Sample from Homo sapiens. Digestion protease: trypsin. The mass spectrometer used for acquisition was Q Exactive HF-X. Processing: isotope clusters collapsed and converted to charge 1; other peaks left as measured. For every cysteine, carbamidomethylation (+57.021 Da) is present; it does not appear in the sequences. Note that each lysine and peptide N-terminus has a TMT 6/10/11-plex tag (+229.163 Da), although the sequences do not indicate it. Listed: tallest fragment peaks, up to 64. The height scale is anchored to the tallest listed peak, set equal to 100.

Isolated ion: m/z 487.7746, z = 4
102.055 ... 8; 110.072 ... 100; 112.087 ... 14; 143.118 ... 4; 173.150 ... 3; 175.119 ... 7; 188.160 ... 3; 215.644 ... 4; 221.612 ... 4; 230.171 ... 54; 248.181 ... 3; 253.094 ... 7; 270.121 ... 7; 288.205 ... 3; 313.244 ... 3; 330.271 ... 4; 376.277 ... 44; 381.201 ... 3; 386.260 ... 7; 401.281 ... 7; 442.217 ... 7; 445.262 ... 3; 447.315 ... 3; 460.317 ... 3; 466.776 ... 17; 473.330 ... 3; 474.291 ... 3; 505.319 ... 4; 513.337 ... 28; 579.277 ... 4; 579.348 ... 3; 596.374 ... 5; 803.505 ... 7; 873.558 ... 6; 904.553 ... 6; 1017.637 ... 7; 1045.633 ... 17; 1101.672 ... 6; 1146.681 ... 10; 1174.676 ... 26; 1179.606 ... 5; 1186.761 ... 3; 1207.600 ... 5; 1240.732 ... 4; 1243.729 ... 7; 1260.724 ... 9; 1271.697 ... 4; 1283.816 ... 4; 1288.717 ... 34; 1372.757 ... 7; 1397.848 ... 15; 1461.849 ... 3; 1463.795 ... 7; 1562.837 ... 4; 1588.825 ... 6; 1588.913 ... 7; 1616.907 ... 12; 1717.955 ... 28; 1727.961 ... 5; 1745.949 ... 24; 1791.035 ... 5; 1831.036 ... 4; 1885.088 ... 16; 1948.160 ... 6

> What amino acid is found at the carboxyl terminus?
Lysine, symbol K.

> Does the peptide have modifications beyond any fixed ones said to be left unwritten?
Modified: yes (oxidation on M8).

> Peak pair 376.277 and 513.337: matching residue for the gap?
The interval measures 137.060 and matches histidine (H), residue mass 137.059.

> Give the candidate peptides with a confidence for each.
SEKELENM(ox)HK - high, 99%

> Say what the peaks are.
y1 = 376.277 | y2 = 513.337 | b3 = 803.505 | b4++ = 466.776 | b5 = 1045.633 | b6 = 1174.676 | b7 = 1288.717 | y3-CH4SO = 596.374 | b7-NH3 = 1271.697 | a5 = 1017.637 | a6 = 1146.681 | a7 = 1260.724 | immonium E = 102.055 | immonium H = 110.072 | intact tag = 230.171

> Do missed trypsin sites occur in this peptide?
1; cleavage was missed after K3.